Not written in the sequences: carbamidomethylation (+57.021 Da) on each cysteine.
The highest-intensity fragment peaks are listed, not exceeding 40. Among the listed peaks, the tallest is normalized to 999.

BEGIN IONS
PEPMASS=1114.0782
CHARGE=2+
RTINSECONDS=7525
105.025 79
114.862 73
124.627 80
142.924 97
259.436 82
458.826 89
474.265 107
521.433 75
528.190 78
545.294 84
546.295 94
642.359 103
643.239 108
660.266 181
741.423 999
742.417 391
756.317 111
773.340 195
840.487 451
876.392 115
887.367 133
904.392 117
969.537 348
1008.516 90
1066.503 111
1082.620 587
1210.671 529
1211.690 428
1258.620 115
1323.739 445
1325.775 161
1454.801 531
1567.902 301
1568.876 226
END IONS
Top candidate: MNEGDILMLQLEVPVAAVER, secure, 99%
Molecular formula: C96H163N25O31S2; Precursor mass error: +1.4 ppm; Explained intensity: 71%; Backbone bonds with an ion: 10 of 19; Source protein: Ribokinase (rbsK2, Q1MM84); Species: Rhizobium johnstonii; Residues whose order the peaks leave open: M1-I6, P14-V15, A17-R20
Ions assigned: 474.265 -> y4, 545.294 -> y5, 741.423 -> y7, 840.487 -> y8, 969.537 -> y9, 1082.620 -> y10, 1210.671 -> y11, 1323.739 -> y12, 1454.801 -> y13, 1567.902 -> y14, 660.266 -> b6, 773.340 -> b7, 904.392 -> b8, 1258.620 -> b11, 643.239 -> b6-NH3, 756.317 -> b7-NH3, 887.367 -> b8-NH3, 876.392 -> a8

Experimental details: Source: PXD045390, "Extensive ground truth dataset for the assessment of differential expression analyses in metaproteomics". Enzymatic digestion was performed using trypsin. Fragmentation was carried out by HCD, with Orbitrap Exploris 480 as the instrument.